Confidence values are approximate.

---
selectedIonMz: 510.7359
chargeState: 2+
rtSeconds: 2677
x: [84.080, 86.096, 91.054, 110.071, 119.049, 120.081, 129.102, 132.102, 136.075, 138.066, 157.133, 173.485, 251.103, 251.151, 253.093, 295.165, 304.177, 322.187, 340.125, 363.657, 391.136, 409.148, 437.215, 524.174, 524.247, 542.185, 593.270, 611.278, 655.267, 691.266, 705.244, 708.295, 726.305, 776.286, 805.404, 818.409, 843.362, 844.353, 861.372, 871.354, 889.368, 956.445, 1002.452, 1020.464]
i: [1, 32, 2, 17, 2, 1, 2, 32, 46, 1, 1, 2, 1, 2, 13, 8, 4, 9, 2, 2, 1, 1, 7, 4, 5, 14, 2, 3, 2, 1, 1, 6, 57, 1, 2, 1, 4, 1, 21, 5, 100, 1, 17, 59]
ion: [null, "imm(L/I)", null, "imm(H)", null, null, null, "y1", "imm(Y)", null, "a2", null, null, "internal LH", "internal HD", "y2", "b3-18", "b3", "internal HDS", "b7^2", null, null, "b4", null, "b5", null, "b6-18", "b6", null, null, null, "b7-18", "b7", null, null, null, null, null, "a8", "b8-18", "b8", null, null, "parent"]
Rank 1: ALHDSSDYL - confident
Modifications: none; Elemental formula: C44H65N11O17; Error: +1.2 ppm; Organism: Homo sapiens; Residues the ladder does not order: A1-H3

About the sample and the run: Species: Homo sapiens. Conditions of this sample: run type: fraction series; strain: SK-N-MC expressing HLA-A*02:01; material: cells; health: Ewing sarcoma; treatment: untreated; extract: HLA class I peptides (bb7.2 immunoprecipitation); fraction: 6. The peptides were not produced by a protease digestion step. Instrument for these spectra: Orbitrap Fusion.